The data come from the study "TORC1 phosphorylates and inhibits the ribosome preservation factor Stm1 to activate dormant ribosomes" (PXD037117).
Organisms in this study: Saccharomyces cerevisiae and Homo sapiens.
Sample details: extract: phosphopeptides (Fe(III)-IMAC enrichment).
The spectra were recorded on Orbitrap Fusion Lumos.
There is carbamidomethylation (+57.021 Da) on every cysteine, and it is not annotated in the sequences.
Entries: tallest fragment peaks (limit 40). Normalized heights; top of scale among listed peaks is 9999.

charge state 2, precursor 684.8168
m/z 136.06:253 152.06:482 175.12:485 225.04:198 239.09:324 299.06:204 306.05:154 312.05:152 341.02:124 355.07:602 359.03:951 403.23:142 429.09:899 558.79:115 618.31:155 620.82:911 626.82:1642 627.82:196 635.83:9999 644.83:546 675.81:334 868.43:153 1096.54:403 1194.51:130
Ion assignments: none
Shortlist: no peptide assigned
Neutral mass: 1367.619 Da